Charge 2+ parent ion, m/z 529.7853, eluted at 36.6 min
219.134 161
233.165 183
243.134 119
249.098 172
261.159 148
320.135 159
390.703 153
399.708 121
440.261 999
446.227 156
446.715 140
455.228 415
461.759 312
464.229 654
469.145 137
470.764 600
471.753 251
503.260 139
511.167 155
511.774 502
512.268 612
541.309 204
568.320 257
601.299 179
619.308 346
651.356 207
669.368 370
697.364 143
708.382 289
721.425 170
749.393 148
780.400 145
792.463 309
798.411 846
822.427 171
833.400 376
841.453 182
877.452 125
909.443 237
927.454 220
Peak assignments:
  219.134 y2+
  721.425 y6+
  792.463 y7+
  927.454 b8+
  464.229 b8++
  249.098 b2-H2O+
  320.135 b3-H2O+
  708.382 b6-H2O+
  822.427 b7-H2O+
  909.443 b8-H2O+
  455.228 b8-H2O++
Rank 1: EHAKFLNSL
Reliability: firm, 99%
Elemental formula: C48H75N13O14 | Calculated monoisotopic mass: 1057.5556 Da | Precursor error: +0.4 ppm | Backbone bonds with an ion: 4 of 8 | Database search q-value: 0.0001 | From protein: Protein MCM10 homolog (MCM10, Q7L590) | Protein positions: 866-874 | Order not shown by the fragments: E1-H2, K4-N7

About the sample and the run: This one is from Homo sapiens. Sample details: material: CD34-enriched hematopoietic progenitor cells from mobilized blood; clinical group: benign (no hematological malignancy); extract: HLA class I peptides (W6/32 immunoaffinity); method: nano-LC-MS/MS, Orbitrap Fusion Lumos, CID, positive. Enzyme: none (no digestion step). Fragmentation was done with CID.